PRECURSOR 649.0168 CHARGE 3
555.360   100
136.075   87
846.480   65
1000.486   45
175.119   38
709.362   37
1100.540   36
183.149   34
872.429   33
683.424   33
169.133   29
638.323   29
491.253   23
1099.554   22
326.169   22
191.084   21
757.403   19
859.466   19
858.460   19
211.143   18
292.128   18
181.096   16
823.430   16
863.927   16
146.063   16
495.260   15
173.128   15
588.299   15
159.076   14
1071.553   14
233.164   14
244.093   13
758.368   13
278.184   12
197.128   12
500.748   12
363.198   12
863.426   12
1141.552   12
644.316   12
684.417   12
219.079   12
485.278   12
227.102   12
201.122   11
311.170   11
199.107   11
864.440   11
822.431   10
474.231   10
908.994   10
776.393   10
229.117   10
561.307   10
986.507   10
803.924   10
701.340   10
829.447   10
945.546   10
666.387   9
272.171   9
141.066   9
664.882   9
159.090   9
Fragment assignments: 136.075 is imm(Y) | 175.119 is y1 | 183.149 is internal PL-CO | 201.122 is internal LD-CO | 211.143 is internal PL | 229.117 is internal LD | 244.093 is internal DQ | 278.184 is y5^2 | 292.128 is internal YQ | 500.748 is b9^2 | 555.360 is y5 | 644.316 is b6 | 666.387 is y6-NH3 | 683.424 is y6 | 757.403 is b7 | 829.447 is y7-NH3 | 846.480 is y7 | 872.429 is b8 | 908.994 is y15^2 | 945.546 is y8 | 1000.486 is b9 | 1071.553 is a10 | 1099.554 is b10
Likeliest peptide: GALRDMLDQVYQPLAVR (high)
Modified residues: none
Formula: C85H141N25O25S
Share of listed intensity explained: 51%
Backbone bonds with an ion: 9 of 16
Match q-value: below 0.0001
Precursor neutral mass: 1944.029 Da
Order not fixed by the main ion series: G1-A2, L3-M6, P13-V16
Another precursor seems to contribute: MSPLDMKDGFLAFQTSR/3 at m/z 648.65, with 219.079 is b2 | 363.198 is y3 | 491.253 is y4 | 638.323 is y5 | 709.362 is y6

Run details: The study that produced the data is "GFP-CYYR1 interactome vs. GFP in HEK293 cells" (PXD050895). Sample origin: Homo sapiens. The sample: strain: HEK293; material: cell lysate; extract: GFP-Trap affinity pull-down. Enzyme used for proteolysis: trypsin. The spectra come from Q Exactive HF-X, and fragmentation was by HCD.